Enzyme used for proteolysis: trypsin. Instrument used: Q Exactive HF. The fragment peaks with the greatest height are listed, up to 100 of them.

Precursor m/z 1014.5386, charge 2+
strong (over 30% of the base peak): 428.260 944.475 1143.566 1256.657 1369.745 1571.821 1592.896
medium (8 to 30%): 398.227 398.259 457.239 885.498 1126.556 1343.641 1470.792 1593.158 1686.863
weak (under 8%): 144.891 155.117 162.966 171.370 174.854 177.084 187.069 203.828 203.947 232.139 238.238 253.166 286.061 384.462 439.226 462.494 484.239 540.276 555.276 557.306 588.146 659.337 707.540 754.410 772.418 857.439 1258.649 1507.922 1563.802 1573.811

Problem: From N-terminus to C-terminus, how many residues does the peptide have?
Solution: 20 amino acid residues.

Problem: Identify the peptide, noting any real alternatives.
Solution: KAAADTTLLQASSNVEPVGR
ID confidence: 0.99
Other candidates: none in contention

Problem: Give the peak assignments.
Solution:
mz,ion
1256.657,y12
1143.566,y11
428.260,y4
1369.745,y13
944.475,y9
1571.821,y15
1470.792,y14
457.239,b5
1686.863,y16
1126.556,y11-NH3
885.498,b9
772.418,b8
1258.649,b13
659.337,b7
557.306,y5
754.410,b8-H2O
232.139,y2
857.439,y8
540.276,b6-H2O
439.226,b5-H2O
187.069,internal-AD
253.166,b3-H2O

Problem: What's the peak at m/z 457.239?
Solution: m/z 457.239 corresponds to b5, i.e. the first 5 residues (KAAAD), charge 1+.

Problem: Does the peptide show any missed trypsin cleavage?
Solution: Yes, 1: after K1.

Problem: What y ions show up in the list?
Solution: y2, y4, y5, y8, y9, y11, y12, y13, y14, y15 and y16.

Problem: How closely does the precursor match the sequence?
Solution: Expected m/z 1014.5396; deviation -1.0 ppm.